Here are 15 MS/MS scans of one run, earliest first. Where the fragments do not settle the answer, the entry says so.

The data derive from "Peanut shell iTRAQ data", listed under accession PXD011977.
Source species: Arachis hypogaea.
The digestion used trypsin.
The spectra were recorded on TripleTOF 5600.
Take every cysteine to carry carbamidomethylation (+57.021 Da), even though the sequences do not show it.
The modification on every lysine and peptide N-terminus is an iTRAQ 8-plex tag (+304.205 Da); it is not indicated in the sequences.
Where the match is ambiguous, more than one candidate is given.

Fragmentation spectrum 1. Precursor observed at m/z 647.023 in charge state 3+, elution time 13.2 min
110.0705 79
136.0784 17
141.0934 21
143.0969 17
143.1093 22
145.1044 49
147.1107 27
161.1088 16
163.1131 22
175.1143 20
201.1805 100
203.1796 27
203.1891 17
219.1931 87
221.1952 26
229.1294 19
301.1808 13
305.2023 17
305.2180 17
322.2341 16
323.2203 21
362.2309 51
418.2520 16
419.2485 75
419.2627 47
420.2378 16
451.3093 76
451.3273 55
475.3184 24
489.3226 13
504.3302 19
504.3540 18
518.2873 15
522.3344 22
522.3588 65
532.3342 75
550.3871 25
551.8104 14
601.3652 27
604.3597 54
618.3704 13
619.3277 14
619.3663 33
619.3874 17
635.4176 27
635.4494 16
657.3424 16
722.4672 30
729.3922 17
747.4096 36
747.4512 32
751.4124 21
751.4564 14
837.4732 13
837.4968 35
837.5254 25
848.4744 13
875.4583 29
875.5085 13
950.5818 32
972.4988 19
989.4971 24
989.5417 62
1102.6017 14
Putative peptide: NLSQQNLN(deam)SLAK - high
Peaks accounted for: 451.3093 = y1 +K, 522.3588 = y2 +A, 635.4494 = y3 +L, 722.4672 = y4 +S, 837.4968 = y5 +N(deam), 950.5818 = y6 +L, 419.2485 = b1 +N, 532.3342 = b2 +L, 619.3663 = b3 +S, 747.4096 = b4 +Q, 875.5085 = b5 +Q, 989.5417 = b6 +N, 1102.6017 = b7 +L, 601.3652 = b3-H2O, 729.3922 = b4-H2O, 972.4988 = b6-NH3, 504.3540 = a2

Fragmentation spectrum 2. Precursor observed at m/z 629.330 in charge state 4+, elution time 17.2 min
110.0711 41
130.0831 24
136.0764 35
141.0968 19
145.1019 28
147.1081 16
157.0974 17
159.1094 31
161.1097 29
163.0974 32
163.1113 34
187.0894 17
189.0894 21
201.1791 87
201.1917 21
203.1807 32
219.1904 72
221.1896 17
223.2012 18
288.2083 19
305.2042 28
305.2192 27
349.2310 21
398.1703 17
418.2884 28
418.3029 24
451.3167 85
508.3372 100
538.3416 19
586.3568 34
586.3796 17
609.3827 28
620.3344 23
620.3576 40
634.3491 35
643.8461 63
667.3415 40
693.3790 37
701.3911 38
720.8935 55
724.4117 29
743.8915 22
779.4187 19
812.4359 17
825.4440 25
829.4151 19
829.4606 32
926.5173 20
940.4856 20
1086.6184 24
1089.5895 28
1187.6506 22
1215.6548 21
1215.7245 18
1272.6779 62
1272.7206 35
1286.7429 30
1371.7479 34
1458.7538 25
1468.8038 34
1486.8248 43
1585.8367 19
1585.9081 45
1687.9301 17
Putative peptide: SGRPGVVEEGVSVQQN(deam)NALLR - fairly high; alternatively SGRPGVVEEGVSVQQNN(deam)ALLR - very low
Localization is not certain.
Peaks accounted for for the leading candidate: 288.2083 = y2 +LR, 586.3568 = y5 +NAL, 701.3911 = y6 +N(deam), 829.4606 = y7 +Q, 1086.6184 = b8, 1215.6548 = b9 +E, 1272.6779 = b10 +G, 1371.7479 = b11 +V, 1458.7538 = b12 +S, 779.4187 = b13++ +V, 812.4359 = y7-NH3, 940.4856 = y8-NH3, 720.8935 = b12-H2O++, 1187.6506 = a9

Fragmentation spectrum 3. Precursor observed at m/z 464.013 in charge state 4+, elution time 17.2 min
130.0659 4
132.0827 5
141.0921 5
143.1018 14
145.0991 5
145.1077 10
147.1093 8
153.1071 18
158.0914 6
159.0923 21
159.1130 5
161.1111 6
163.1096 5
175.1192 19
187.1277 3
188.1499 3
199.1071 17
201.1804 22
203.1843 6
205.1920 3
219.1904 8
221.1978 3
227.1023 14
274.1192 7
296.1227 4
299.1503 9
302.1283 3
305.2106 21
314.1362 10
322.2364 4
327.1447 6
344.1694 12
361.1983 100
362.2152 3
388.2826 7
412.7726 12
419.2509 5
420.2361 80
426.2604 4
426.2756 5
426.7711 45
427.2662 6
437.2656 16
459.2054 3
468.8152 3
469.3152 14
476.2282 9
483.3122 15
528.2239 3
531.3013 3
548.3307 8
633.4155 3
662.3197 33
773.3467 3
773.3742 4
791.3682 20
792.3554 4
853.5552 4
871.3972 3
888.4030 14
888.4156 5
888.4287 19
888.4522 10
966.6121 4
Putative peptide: DKLPESVDWR - high
Peaks accounted for: 175.1192 = y1 +R, 361.1983 = y2 +W, 476.2282 = y3 +D, 662.3197 = y5 +SV, 791.3682 = y6 +E, 888.4156 = y7 +P, 420.2361 = b1 +D, 426.7711 = b2++ +K, 483.3122 = b3++ +L, 158.0914 = y1-NH3, 344.1694 = y2-NH3, 459.2054 = y3-NH3, 773.3467 = y6-H2O, 871.3972 = y7-NH3, 199.1071 = internal PE-CO, 227.1023 = internal PE, 296.1227 = internal PES-H2O, 302.1283 = internal SVD, 314.1362 = internal PES, 528.2239 = internal PESVD, 159.0923 = Imm-W, 305.2106 = cleaved tag, 427.2662 = b2++ isotope

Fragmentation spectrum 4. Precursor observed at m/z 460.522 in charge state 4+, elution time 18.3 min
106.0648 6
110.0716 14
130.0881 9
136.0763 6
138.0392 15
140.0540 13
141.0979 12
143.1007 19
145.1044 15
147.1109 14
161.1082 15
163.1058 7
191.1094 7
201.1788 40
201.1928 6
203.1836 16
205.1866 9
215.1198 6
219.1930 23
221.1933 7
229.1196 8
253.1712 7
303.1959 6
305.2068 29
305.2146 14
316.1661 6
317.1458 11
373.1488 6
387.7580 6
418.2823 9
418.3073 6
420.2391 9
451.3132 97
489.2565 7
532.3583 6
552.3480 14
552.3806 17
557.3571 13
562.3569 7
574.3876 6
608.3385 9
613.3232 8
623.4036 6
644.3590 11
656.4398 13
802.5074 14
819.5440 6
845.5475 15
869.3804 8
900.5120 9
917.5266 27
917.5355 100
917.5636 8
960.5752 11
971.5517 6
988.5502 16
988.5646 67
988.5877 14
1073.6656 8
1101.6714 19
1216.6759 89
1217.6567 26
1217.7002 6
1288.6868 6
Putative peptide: LRVEDALNATK via the M+1 peak - fairly high; alternatively LRVEDALN(deam)ATK - very low
Either deamidation, or the instrument picked a heavier isotope.
Peaks accounted for for the leading candidate: 451.3132 = y1 +K, 552.3806 = y2 +T, 623.4036 = y3 +A, 418.3073 = b1 +L, 574.3876 = b2 +R, 802.5074 = b4 +VE, 917.5355 = b5 +D, 988.5646 = b6 +A, 1101.6714 = b7 +L, 608.3385 = b8++ +N, 303.1959 = y3-H2O++, 557.3571 = b2-NH3, 656.4398 = b3-NH3, 900.5120 = b5-NH3, 971.5517 = b6-NH3, 960.5752 = a6, 1073.6656 = a7, 305.2146 = cleaved tag

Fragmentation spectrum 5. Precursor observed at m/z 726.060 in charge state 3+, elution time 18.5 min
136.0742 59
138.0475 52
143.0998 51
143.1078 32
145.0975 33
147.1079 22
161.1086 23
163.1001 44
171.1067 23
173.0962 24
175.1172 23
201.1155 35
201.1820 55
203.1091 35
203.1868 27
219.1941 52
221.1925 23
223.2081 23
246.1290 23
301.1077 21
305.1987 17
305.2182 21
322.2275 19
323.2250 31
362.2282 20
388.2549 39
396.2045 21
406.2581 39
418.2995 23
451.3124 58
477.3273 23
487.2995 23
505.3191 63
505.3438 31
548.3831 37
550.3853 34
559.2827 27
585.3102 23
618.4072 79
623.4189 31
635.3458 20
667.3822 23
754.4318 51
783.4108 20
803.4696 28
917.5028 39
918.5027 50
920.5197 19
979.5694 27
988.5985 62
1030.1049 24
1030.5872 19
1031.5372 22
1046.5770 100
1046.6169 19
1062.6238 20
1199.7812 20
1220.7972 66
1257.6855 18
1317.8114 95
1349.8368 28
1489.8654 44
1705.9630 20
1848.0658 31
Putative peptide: TVIGQDQIVYSTDK via the M+1 peak - high
Peaks accounted for: 451.3124 = y1 +K, 667.3822 = y3 +TD, 754.4318 = y4 +S, 917.5028 = y5 +Y, 1257.6855 = y8 +QIV, 406.2581 = b1 +T, 505.3191 = b2 +V, 618.4072 = b3 +I, 803.4696 = b5 +GQ, 918.5027 = b6 +D, 1046.5770 = b7 +Q, 487.2995 = b2-H2O, 477.3273 = a2, 301.1077 = internal GQD, 136.0742 = Imm-Y

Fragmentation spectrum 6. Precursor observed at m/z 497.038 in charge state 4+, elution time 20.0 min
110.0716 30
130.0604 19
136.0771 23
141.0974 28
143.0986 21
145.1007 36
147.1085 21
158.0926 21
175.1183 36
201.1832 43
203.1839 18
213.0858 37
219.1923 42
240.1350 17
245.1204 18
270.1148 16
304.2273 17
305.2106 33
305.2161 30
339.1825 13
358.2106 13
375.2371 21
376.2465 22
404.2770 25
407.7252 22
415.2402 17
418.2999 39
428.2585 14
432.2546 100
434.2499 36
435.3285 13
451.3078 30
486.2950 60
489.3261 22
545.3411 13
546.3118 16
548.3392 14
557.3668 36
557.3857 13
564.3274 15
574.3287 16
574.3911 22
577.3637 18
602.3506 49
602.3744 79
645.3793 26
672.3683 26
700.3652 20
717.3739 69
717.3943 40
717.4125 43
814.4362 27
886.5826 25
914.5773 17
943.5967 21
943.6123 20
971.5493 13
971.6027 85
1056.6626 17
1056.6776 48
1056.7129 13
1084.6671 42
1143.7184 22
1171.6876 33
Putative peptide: IRPVGSGLSPN(deam)GIGLSR - fairly high
Peaks accounted for: 175.1183 = y1 +R, 375.2371 = y3 +LS, 432.2546 = y4 +G, 545.3411 = y5 +I, 602.3506 = y6 +G, 717.3943 = y7 +N(deam), 814.4362 = y8 +P, 407.7252 = y8++, 418.2999 = b1 +I, 574.3911 = b2 +R, 914.5773 = b6, 971.6027 = b7 +G, 486.2950 = b7++, 1084.6671 = b8 +L, 1171.6876 = b9 +S, 158.0926 = y1-NH3, 245.1204 = y2-NH3, 358.2106 = y3-NH3, 415.2402 = y4-NH3, 700.3652 = y7-NH3, 557.3668 = b2-NH3, 577.3637 = b9-H2O++, 886.5826 = a6, 943.5967 = a7, 1056.6776 = a8, 1143.7184 = a9, 213.0858 = internal PN(deam), 305.2106 = cleaved tag

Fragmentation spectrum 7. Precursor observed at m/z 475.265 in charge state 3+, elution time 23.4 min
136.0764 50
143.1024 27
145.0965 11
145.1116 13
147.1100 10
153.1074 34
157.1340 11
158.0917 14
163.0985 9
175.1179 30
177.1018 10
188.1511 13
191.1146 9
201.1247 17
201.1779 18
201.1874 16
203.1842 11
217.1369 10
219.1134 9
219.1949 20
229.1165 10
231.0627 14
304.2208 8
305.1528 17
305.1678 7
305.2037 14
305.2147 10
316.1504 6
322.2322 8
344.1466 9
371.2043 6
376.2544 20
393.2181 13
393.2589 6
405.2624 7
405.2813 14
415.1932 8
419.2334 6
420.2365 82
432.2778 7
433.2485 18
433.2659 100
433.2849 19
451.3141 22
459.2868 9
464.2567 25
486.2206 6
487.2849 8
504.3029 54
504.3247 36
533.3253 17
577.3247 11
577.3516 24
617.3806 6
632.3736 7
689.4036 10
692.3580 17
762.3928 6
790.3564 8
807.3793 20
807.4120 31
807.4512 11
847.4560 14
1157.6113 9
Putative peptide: QALN(deam)DLAAFR - medium; alternatively QALNDLAAFR via the M+1 peak - very low
Either deamidation, or the instrument picked a heavier isotope.
Peaks accounted for for the leading candidate: 175.1179 = y1 +R, 393.2181 = y3 +AF, 464.2567 = y4 +A, 577.3516 = y5 +L, 692.3580 = y6 +D, 807.4120 = y7 +N(deam), 433.2659 = b1 +Q, 504.3029 = b2 +A, 617.3806 = b3 +L, 847.4560 = b5 +N(deam)D, 158.0917 = y1-NH3, 305.1678 = y2-NH3, 790.3564 = y7-NH3, 487.2849 = b2-NH3, 405.2813 = a1, 344.1466 = internal LN(deam)D, 305.2147 = cleaved tag

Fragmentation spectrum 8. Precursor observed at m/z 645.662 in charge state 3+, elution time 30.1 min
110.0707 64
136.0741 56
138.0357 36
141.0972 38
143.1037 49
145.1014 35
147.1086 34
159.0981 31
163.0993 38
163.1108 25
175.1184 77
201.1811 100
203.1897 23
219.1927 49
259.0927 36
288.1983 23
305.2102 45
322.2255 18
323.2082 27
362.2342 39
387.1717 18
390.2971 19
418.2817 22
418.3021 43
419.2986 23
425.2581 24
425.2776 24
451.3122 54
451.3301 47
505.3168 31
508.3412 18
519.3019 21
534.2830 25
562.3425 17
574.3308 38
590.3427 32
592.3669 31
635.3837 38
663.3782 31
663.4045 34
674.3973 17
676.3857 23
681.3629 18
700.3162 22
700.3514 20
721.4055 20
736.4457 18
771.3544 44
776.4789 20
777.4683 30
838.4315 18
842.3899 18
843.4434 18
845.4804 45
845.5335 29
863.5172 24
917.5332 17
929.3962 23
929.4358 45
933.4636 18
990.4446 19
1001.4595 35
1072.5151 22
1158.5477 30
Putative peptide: LSSALSAASAACDHIR via the M+1 peak - high
Peaks accounted for: 175.1184 = y1 +R, 288.1983 = y2 +I, 425.2581 = y3 +H, 700.3162 = y5 +CD, 771.3544 = y6 +A, 842.3899 = y7 +A, 929.4358 = y8 +S, 1158.5477 = y11 +SAA, 418.3021 = b1 +L, 505.3168 = b2 +S, 592.3669 = b3 +S, 663.4045 = b4 +A, 776.4789 = b5 +L, 863.5172 = b6 +S, 574.3308 = b3-H2O, 845.4804 = b6-H2O, 390.2971 = a1, 110.0707 = Imm-H, 305.2102 = cleaved tag, 419.2986 = b1 isotope

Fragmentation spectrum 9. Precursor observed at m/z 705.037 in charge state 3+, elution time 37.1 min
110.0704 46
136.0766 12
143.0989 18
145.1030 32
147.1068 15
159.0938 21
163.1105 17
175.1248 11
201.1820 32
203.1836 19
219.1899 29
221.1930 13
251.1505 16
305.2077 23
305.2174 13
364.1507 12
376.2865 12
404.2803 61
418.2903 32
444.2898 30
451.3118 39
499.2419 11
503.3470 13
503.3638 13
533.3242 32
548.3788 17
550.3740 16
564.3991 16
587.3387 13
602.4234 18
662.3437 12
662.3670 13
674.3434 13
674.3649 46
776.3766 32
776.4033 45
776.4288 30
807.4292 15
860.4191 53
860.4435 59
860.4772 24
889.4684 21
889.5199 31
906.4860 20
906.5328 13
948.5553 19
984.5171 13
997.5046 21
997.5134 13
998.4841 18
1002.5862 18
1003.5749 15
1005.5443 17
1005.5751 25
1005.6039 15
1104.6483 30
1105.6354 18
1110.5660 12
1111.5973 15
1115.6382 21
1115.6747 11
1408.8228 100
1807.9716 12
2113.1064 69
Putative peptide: LDENLLLHWSGVQQR via the M+1 peak - high
Peaks accounted for: 175.1248 = y1 +R, 587.3387 = y5, 674.3649 = y6 +S, 860.4435 = y7 +W, 997.5046 = y8 +H, 499.2419 = y8++, 1110.5660 = y9 +L, 418.2903 = b1 +L, 533.3242 = b2 +D, 662.3670 = b3 +E, 776.4033 = b4 +N, 889.4684 = b5 +L, 1002.5862 = b6 +L, 1115.6747 = b7 +L, 110.0704 = Imm-H, 159.0938 = Imm-W, 305.2174 = cleaved tag, 1003.5749 = b6 isotope

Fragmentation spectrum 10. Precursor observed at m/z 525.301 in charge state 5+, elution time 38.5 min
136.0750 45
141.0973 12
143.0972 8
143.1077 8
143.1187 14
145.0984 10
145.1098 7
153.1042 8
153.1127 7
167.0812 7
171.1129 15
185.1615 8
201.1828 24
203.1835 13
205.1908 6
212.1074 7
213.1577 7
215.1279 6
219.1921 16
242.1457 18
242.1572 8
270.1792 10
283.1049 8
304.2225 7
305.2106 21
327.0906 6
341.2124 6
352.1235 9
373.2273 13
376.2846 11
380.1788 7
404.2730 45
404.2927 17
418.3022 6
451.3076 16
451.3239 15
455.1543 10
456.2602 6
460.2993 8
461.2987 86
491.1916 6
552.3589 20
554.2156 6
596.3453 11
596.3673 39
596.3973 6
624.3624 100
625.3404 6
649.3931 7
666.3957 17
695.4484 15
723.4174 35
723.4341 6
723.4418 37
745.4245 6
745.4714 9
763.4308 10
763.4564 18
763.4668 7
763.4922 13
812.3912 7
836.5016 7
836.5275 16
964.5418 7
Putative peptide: VGYVIQGNNGVAGIVLPNTK via the M+1 peak - medium; alternatively VGYVIQGNN(deam)GVAGIVLPNTK - very low
Either deamidation, or the instrument picked a heavier isotope.
Peaks accounted for for the leading candidate: 451.3239 = y1 +K, 552.3589 = y2 +T, 666.3957 = y3 +N, 763.4564 = y4 +P, 404.2730 = b1 +V, 461.2987 = b2 +G, 624.3624 = b3 +Y, 723.4341 = b4 +V, 836.5275 = b5 +I, 964.5418 = b6 +Q, 649.3931 = y3-NH3, 745.4714 = y4-H2O, 373.2273 = y4-H2O++, 376.2846 = a1, 596.3673 = a3, 143.1187 = internal VA-CO, 171.1129 = internal VA, 185.1615 = internal VI-CO, 213.1577 = internal VI, 242.1457 = internal IQ, 270.1792 = internal GIV, 341.2124 = internal VIQ, 136.0750 = Imm-Y, 305.2106 = cleaved tag

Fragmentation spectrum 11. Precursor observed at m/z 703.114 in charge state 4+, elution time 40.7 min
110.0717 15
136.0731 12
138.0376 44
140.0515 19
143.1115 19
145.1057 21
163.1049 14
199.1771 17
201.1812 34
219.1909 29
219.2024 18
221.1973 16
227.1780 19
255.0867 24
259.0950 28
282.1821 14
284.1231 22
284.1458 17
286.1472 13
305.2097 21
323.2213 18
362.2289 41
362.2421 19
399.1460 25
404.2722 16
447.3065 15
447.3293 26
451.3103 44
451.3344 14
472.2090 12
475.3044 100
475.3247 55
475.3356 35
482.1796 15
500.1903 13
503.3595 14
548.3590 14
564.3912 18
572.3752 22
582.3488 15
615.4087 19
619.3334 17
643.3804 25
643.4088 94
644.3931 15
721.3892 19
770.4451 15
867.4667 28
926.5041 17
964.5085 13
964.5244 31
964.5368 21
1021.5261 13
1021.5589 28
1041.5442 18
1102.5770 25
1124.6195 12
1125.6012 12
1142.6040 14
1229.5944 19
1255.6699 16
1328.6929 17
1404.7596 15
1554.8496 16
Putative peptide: GLPAPADDTLILVCGPPGM(ox)M(diox)K - low
Peaks accounted for: 451.3103 = y1 +K, 1229.5944 = y8, 721.3892 = y10++ +LV, 1554.8496 = y11 +I, 362.2289 = b1 +G, 475.3247 = b2 +L, 572.3752 = b3 +P, 643.4088 = b4 +A, 926.5041 = b7 +PAD, 1041.5442 = b8 +D, 1142.6040 = b9 +T, 1255.6699 = b10 +L, 1124.6195 = b9-H2O, 447.3293 = a2, 615.4087 = a4, 282.1821 = internal LPA, 284.1231 = internal PAD, 399.1460 = internal PADD, 305.2097 = cleaved tag

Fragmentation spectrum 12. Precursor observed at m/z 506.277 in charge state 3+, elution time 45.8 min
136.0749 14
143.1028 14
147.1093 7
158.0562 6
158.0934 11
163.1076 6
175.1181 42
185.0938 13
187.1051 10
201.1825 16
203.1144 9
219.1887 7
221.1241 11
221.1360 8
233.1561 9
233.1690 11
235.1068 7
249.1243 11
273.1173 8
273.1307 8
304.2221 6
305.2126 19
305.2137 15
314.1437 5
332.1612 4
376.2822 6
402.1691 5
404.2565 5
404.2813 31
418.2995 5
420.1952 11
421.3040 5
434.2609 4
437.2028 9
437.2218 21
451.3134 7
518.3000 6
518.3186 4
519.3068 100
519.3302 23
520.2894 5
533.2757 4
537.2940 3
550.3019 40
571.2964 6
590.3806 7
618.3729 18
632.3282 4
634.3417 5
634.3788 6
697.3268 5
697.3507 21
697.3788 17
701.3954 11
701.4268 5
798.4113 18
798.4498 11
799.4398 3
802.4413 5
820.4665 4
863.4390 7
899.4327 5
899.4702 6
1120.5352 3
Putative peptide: VDVTTFLFDR - high
Peaks accounted for: 175.1181 = y1 +R, 437.2218 = y3 +FD, 550.3019 = y4 +L, 697.3788 = y5 +F, 798.4113 = y6 +T, 899.4702 = y7 +T, 404.2813 = b1 +V, 519.3068 = b2 +D, 618.3729 = b3 +V, 820.4665 = b5 +TT, 158.0934 = y1-NH3, 273.1173 = y2-NH3, 420.1952 = y3-NH3, 533.2757 = y4-NH3, 701.4268 = b4-H2O, 802.4413 = b5-H2O, 376.2822 = a1, 590.3806 = a3, 221.1241 = internal TF-CO, 249.1243 = internal TF, 305.2126 = cleaved tag

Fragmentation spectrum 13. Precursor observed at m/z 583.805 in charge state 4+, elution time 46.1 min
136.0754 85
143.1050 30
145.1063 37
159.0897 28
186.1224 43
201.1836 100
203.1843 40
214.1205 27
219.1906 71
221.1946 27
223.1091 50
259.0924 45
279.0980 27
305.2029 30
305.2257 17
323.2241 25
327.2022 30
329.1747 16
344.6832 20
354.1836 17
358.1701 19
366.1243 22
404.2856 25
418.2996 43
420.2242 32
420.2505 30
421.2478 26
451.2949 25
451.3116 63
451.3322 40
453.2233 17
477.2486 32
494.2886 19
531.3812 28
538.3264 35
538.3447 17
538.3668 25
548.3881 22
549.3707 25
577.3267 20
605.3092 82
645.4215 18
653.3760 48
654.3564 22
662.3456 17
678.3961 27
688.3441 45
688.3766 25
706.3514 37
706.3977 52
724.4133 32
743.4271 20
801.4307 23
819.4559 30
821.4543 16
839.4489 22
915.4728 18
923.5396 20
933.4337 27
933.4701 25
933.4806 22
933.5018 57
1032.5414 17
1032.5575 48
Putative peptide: N(deam)GQTLNVLVSYDANSK - medium
Peaks accounted for: 451.3116 = y1 +K, 538.3447 = y2 +S, 420.2505 = b1 +N(deam), 477.2486 = b2 +G, 605.3092 = b3 +Q, 706.3514 = b4 +T, 819.4559 = b5 +L, 933.5018 = b6 +N, 1032.5575 = b7 +V, 706.3977 = y4-NH3, 821.4543 = y5-NH3, 688.3441 = b4-H2O, 801.4307 = b5-H2O, 915.4728 = b6-H2O, 577.3267 = a3, 327.2022 = internal LNV, 329.1747 = internal TLN, 366.1243 = internal SYD, 136.0754 = Imm-Y

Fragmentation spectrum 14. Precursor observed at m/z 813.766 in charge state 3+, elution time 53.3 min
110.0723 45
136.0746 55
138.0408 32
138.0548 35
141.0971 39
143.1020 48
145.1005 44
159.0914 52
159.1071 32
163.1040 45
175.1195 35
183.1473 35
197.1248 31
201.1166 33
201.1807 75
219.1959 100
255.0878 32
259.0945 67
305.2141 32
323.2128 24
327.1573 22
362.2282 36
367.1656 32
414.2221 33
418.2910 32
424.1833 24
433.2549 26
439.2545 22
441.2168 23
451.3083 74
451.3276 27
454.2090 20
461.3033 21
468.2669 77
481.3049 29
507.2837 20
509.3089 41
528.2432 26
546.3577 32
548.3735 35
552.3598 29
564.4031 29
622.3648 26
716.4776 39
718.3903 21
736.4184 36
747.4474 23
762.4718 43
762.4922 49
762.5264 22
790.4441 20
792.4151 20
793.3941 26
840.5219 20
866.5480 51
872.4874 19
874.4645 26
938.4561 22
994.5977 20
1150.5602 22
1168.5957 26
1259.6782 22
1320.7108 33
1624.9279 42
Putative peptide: GFLNSDETLFTFPLTK via the M+1 peak - high
Peaks accounted for: 451.3276 = y1 +K, 552.3598 = y2 +T, 762.4922 = y4 +PL, 362.2282 = b1 +G, 509.3089 = b2 +F, 622.3648 = b3 +L, 736.4184 = b4 +N, 938.4561 = b6 +SD, 1168.5957 = b8 +ET, 718.3903 = b4-H2O, 1150.5602 = b8-H2O, 481.3049 = a2

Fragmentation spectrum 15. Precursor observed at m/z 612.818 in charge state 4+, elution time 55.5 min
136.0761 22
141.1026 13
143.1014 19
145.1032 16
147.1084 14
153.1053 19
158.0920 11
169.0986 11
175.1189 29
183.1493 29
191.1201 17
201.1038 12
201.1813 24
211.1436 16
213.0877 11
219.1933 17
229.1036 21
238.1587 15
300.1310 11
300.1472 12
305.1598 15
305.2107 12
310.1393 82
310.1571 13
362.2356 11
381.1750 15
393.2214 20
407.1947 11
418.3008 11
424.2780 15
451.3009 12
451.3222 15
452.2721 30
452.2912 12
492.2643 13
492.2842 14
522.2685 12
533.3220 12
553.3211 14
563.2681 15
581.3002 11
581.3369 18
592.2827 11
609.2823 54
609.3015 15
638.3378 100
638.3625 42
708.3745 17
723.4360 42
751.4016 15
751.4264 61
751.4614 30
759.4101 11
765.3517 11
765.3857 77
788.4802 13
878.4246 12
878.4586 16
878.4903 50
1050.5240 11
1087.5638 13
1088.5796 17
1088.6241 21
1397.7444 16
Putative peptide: FEGIPMAPPDPILGVSEAFR via the M+1 peak - high
Peaks accounted for: 175.1189 = y1 +R, 393.2214 = y3 +AF, 522.2685 = y4 +E, 609.3015 = y5 +S, 305.1598 = y5++, 708.3745 = y6 +V, 765.3857 = y7 +G, 878.4586 = y8 +L, 1088.6241 = y10 +PI, 1397.7444 = y13 +PPD, 452.2721 = b1 +F, 581.3369 = b2 +E, 638.3378 = b3 +G, 751.4264 = b4 +I, 1050.5240 = b7 +PMA, 158.0920 = y1-NH3, 592.2827 = y5-NH3, 424.2780 = a1, 553.3211 = a2, 723.4360 = a4, 310.1393 = internal PPD, 381.1750 = internal APPD, 407.1947 = internal PPDP, 305.2107 = cleaved tag